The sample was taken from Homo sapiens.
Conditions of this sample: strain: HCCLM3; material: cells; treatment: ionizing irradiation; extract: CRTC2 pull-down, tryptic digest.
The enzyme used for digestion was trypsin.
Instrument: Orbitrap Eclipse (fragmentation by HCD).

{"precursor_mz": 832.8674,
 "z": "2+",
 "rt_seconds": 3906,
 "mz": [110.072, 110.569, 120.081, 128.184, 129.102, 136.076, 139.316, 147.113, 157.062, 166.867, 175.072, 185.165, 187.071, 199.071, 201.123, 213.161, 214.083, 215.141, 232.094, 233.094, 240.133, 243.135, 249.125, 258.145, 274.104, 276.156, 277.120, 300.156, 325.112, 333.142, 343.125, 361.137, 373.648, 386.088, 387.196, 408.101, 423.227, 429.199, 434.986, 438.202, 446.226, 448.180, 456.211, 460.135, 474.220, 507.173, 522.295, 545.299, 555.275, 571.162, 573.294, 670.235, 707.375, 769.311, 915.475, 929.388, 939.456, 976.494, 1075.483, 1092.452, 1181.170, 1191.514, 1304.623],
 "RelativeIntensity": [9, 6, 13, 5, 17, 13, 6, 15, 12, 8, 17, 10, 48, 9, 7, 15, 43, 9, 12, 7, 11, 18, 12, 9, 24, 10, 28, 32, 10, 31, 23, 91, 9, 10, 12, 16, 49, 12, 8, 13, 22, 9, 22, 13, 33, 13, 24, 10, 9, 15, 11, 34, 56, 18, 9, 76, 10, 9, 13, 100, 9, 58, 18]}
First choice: SSGEIVYC[+119.0041]GQVFEK (prob. 0.90)
Chemical formula: C71H109N17O25S2 | Bonds covered: 11 of 13 | Protein match: Large ribosomal subunit protein eL20 (RPL18A, Q02543) | Location: 57-70 | Taxon: Homo sapiens | Residues whose order the peaks leave open: G9-Q10
Marked peaks: 1092.452 is y8, 361.137 is b4, 929.388 is y7, 1191.514 is y9, 707.375 is y6, 423.227 is y3, 187.071 is internal-GE, 214.083 is b3-H2O, 474.220 is b5, 300.156 is internal-GEI, 333.142 is a4, 277.120 is internal-FE, 522.295 is y4, 274.104 is internal-SGE, 343.125 is b4-H2O, 456.211 is b5-H2O, 446.226 is a5, 1304.623 is y10, 243.135 is internal-EI, 129.102 is y1-H2O, 175.072 is b2, 408.101 is internal-C[+119.0041]GQ, 213.161 is internal-IV, 571.162 is internal-YC[+119.0041]GQ, 147.113 is y1, 120.081 is immonium F, 507.173 is internal-C[+119.0041]GQV, 136.076 is immonium Y, 249.125 is internal-FE-CO, 157.062 is b2-H2O, 232.094 is b3, 573.294 is b6, 386.088 is internal-YC[+119.0041], 185.165 is internal-IV-CO, 276.156 is y2, 258.145 is y2-H2O, 555.275 is b6-H2O, 215.141 is internal-EI-CO